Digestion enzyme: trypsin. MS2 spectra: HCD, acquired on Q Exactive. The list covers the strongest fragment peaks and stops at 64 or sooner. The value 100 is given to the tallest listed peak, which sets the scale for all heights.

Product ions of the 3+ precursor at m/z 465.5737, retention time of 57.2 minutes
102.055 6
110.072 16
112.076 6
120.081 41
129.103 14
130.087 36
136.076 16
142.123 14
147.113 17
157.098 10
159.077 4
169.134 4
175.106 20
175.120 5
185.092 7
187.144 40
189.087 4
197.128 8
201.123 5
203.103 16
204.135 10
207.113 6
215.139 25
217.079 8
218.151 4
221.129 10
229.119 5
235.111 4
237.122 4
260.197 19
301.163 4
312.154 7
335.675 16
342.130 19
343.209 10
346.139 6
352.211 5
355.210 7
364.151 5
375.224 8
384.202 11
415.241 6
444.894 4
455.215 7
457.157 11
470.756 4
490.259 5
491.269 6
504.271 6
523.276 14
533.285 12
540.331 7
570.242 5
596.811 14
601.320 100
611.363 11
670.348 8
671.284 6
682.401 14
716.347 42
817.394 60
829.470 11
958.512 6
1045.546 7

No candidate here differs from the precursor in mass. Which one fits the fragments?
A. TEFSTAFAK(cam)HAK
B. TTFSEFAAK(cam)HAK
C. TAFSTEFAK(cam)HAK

Choice B (TTFSEFAAK(cam)HAK).

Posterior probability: 90%
Assigned peaks: y1 at 147.113, y2 at 218.151, y3 at 355.210, y4 at 540.331, y5 at 611.363, y6 at 682.401, y7 at 829.470, y7^2+ at 415.241, y8 at 958.512, y9 at 1045.546, y9^2+ at 523.276, y10^2+ at 596.811, b2 at 203.103, y1-H2O at 129.103, y1-NH3 at 130.087, y2-NH3 at 201.123, y8-H2O^2+ at 470.756, b2-H2O at 185.092, a2 at 175.106, int(FSE-H2O) at 346.139, int(FSE) at 364.151, immonium E at 102.055, immonium H at 110.072, immonium F at 120.081